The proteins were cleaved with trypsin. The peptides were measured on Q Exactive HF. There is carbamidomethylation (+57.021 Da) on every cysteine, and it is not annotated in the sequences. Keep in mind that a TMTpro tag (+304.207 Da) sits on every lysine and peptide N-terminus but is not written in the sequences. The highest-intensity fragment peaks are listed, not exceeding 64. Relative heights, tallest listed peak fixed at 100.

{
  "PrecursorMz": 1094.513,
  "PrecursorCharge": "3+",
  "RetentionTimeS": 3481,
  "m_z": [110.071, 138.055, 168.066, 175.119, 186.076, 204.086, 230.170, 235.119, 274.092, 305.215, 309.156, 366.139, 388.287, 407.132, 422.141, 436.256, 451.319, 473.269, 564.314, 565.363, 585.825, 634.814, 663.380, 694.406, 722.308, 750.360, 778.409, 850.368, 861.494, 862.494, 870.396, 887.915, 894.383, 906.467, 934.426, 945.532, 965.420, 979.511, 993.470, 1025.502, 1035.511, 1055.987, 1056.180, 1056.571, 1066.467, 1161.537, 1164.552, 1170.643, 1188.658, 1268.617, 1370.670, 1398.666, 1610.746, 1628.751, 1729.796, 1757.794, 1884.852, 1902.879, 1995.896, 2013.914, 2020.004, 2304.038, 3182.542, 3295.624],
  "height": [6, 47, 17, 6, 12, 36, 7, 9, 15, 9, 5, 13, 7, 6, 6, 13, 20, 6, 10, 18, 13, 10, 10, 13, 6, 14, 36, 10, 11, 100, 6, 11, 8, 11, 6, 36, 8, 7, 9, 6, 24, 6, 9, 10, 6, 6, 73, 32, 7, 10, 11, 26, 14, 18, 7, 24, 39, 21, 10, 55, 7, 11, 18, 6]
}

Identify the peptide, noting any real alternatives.
MQVDQEEPHTEEQQPQT[+79.9663]PAENK (99%)

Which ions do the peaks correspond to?
y5 862.494, b7 1164.552, b14 2013.914, b4 778.409, y6-H3PO4 945.532, y8-H3PO4 1170.643, b9 1398.666, b6 1035.511, b12 1757.794, y1 451.319, y2 565.363, b11 1628.751, b10++ 750.360, b11-H2O 1610.746, y3 694.406, y8-H3PO4++ 585.825, b1 436.256, b5 906.467, a9 1370.670, b3 663.380, y8++ 634.814, y8 1268.617, b14-H2O 1995.896, b2 564.314, intact tag 305.215, internal PH 235.119, a12 1729.796, y15-H3PO4 2020.004, b17-H3PO4++ 1161.537, internal PHTEEQ 722.308, b13-H2O++ 934.426, imm(H) 110.071, b15++ 1055.987, internal PQT[+79.9663] 407.132, y6-H2O 1025.502, y6-H3PO4++ 473.269, b12-H2O++ 870.396

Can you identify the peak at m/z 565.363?
The m/z 565.363 peak is y2, meaning the last 2 residues (NK), charge 1+.

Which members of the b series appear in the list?
b1, b2, b3, b4, b5, b6, b7, b9, b10, b11, b12, b14 and b15.

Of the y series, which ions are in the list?
y1, y2, y3, y5 and y8.